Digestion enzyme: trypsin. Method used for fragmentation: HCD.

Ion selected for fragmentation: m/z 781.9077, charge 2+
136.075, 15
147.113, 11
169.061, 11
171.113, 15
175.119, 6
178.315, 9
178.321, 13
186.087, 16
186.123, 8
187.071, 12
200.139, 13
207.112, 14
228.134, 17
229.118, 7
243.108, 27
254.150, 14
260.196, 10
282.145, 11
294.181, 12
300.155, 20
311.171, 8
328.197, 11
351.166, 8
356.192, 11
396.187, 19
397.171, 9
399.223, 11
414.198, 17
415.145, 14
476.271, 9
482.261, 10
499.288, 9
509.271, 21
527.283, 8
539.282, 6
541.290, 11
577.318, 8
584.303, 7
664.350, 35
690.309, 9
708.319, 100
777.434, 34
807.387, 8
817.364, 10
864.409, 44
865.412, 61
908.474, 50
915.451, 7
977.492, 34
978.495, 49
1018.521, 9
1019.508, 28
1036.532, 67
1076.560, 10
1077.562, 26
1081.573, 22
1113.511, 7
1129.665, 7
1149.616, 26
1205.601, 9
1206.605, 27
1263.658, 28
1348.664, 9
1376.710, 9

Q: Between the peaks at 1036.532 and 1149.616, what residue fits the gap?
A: The peaks are 113.084 apart, matching leucine or isoleucine (L/I) with residue mass 113.084.

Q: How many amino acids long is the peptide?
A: 14 residues long.

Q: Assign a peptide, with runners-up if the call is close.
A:
#1 EGINIQMISTSEIK | 99%

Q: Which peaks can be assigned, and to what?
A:
147.113  y1
169.061  b2-H2O
187.071  b2
260.196  y2
282.145  b3-H2O
300.155  b3
396.187  b4-H2O
397.171  b4-NH3
414.198  b4
476.271  y4
499.288  a5
509.271  b5-H2O
527.283  b5
577.318  y5
664.350  y6
777.434  y7
908.474  y8
1018.521  y9-H2O
1019.508  y9-NH3
1036.532  y9
1149.616  y10
1263.658  y11
Another precursor seems to contribute: GQGLEVIGVPSDDFK/2 at m/z 780.90, with b2 186.087, b3 243.108, y2 294.181, b4 356.192, b6 584.303, y6 708.319, y7 807.387, y8 864.409, y9 977.492, y10 1076.560, y11 1205.601